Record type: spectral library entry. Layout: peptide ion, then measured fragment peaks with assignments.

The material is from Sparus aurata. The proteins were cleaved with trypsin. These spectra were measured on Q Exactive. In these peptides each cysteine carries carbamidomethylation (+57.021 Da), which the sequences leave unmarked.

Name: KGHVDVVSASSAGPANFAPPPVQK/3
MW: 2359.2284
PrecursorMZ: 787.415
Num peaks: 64
169.096 102 b2-NH3
175.118 120
187.070 222
201.122 57
217.080 72
226.081 68
226.117 80 int(AGP)
232.139 182
242.149 62
243.107 63
243.132 143
258.144 76 y2-NH3
262.118 52 int(NF)
276.165 59 y5-NH3²⁺
283.138 110 int(PAN)
300.154 162
310.162 67 b6-NH3²⁺
333.200 52 y6²⁺
340.160 62 int(GPAN)
357.175 108
361.181 153
386.213 61
429.197 70
430.240 52
442.026 60
471.291 85 y4
474.265 140
525.271 58 b11-H2O²⁺
526.213 76
568.342 301 y5
589.291 102
636.344 74 b6
656.322 59
665.394 999 y6
690.335 129
712.872 56
735.412 101 b7
736.429 237 y7
739.873 57
774.412 54
776.411 66
777.896 87
804.379 176
812.904 80 b17²⁺
883.500 70 y8
893.480 121 b9
901.400 95
918.424 476
970.480 53
980.511 80 b10
997.541 107 y9
1031.506 276
1045.435 60
1052.553 72
1067.543 59 b11
1128.531 62
1138.577 132 b12
1145.548 356
1189.496 62
1195.604 187 b13
1222.656 74 y12
1231.624 82
1257.572 55
1274.587 171
Estimated confidence: 99%

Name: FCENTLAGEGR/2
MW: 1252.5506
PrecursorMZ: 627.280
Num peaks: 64
87.055 127 imm N
101.071 290
102.055 284 imm E
110.071 310
120.080 831 imm F
129.065 217
129.102 999
130.086 288
130.097 215
131.117 170
133.042 119 imm C(cam)
136.075 359
147.112 411
155.081 106
157.096 101
157.133 86
159.076 90
159.091 104
165.101 405
173.091 118
173.128 100
175.118 390 y1
183.076 119
185.091 89
187.071 103
187.143 88
200.102 111
201.086 209
201.122 136
215.138 169
225.122 107
232.139 137 y2
234.143 122
235.143 195
242.148 161 int(LAG)
244.165 88
253.091 143
258.144 148
263.137 143
272.068 96
276.153 92
280.110 121 a2
291.079 102
308.105 191 b2
343.105 138
418.202 149 y4
489.239 261 y5
509.772 90
532.245 95
572.338 116
595.802 87
602.322 154 y6
645.327 89
667.395 97
703.370 156 y7
712.403 122
817.412 176 y8
854.303 112
915.432 94
946.454 378 y9
989.475 111
1014.546 121
1025.456 139
1052.504 88
Estimated confidence: 99%

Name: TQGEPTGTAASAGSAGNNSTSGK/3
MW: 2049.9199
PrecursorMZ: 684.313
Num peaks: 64
141.066 93
144.332 171
147.113 130 y1
159.076 258
165.971 102
167.055 107
172.732 102
175.537 95
195.076 95
196.457 171
204.134 184 y2
204.454 103
205.749 101
212.103 142 b2-H2O
212.486 106
225.042 303
226.042 128
227.021 125
230.113 653 b2
239.094 563
241.093 116
282.895 242
291.166 251 y3
299.061 337
301.058 144
310.878 108
339.166 117
355.070 376
356.156 127
359.028 999
360.027 114
370.173 114
377.670 172
413.190 364
416.178 333 b4
418.996 119
429.089 758
442.016 170
442.040 128
479.246 232 y5
545.293 106
578.267 123
593.290 170 y6
754.338 199 b8-H2O
764.352 724 y8
772.340 181 b8
785.842 150
809.879 134
834.425 131
835.391 451 y9
915.413 123
922.422 153 y10
961.436 160 y11-H2O
979.449 643 y11
979.535 114
1050.478 286 y12
1064.999 131
1118.311 107
1137.518 176 y13
1680.368 139
1707.141 132
1731.232 147
1768.097 195
1825.265 115
Estimated confidence: 99%

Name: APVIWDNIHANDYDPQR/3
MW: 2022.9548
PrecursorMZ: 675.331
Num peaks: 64
141.102 347 a2
147.112 296
155.117 107
159.091 367 imm W
169.096 486 b2
169.133 368
175.118 327 y1
183.112 168
185.164 143
187.143 79
197.128 328
200.138 714
201.122 157
214.118 98
215.138 173
225.122 81
228.133 271
242.148 109
244.164 85
246.180 147
249.159 96
256.107 87
257.138 163
268.164 277 b3
274.117 81
277.153 87
285.133 192
310.211 87 int(PVI)
343.159 92 int(DNI)
369.191 117
400.228 999 y3
416.154 95 int(WDN)
446.259 174
545.328 154
558.245 123 y9²⁺
606.317 114
631.338 111
678.316 142 y5
716.257 87
721.345 154
729.320 117 y12²⁺
744.420 84
745.444 119
822.359 215 y13²⁺
849.401 296
860.468 169
878.902 183 y14²⁺
879.401 229 y14²⁺+i
893.452 104
907.386 153 y7
907.484 194
947.479 79
962.483 167
978.422 278 y8
1007.505 123
1058.532 192
1064.532 269
1075.570 89
1115.482 245 y9
1122.530 361
1135.613 81
1162.603 137
1211.607 96
1244.490 85
Estimated confidence: 90%

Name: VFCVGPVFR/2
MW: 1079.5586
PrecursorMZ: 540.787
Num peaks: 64
84.045 126
84.081 157
86.097 999
87.056 32
101.071 117
102.055 102
104.053 63
110.071 291
120.081 877 imm F
127.086 288 int(GP-CO)
129.102 145
130.086 67
133.043 374 imm C(cam)
136.075 96
141.102 27
147.112 102
155.081 33 int(GP)
159.091 38
165.102 108
169.133 27 int(PV-CO)
173.128 30
175.089 129
175.118 138 y1
183.149 35
197.127 27 int(PV)
199.180 293
201.123 45
203.084 32
204.133 50
211.143 31
219.148 601 a2
227.174 61
228.133 38
232.110 225 int(CV-CO)
247.143 193 b2
251.149 31
260.105 65 int(CV)
301.149 35
305.159 43 y2-NH3
308.105 101 int(FC)
316.164 180
317.126 39 int(CVG)
318.176 82
322.186 42 y2
407.173 147 b3
419.196 51
448.217 27
453.730 27
465.244 54
518.307 169 y4
545.758 27
557.176 30
558.300 55 y5-NH3
559.754 69
575.327 726 y5
612.311 54
674.395 448 y6
727.337 92
834.425 571 y7
837.381 32
838.369 85
855.394 83
981.486 35 y8
982.505 29
Estimated confidence: 99%